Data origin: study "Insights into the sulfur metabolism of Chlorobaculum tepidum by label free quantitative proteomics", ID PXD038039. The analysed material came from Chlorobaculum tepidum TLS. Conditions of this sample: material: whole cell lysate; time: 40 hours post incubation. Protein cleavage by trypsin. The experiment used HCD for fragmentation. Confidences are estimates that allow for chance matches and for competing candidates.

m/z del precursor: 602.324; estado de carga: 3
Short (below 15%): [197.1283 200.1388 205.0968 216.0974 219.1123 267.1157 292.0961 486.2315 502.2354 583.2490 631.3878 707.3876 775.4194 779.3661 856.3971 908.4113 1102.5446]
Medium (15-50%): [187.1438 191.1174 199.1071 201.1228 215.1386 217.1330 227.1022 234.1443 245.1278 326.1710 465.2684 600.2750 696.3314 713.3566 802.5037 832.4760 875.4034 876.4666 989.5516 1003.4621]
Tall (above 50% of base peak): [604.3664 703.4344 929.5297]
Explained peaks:
234.14 → y(2) +SK
604.37 → y(6)
703.43 → y(7) +V
802.50 → y(8) +V
219.11 → b(2) +FA
875.40 → b(8)
1003.46 → b(9) +Q
502.24 → b(9) 2+
191.12 → a(2)
Interpretation: FAAEHYGVQVVGITVSK (strong, 90%)
Modifications: none
Molecular formula: C83H129N21O24
Calculated monoisotopic mass: 1803.9519 Da
Intensity explained: 30%
Bonds covered: 6 of 16
From protein: Cyclopropane-fatty-acyl-phospholipid synthase (cfa1, Q4W549)
Position in protein: 173-189
Organism: Chlorobaculum tepidum
Neutral mass: 1803.950 Da
Order taken from the database: F1-A2, A3-V8, G12-V15, S16-K17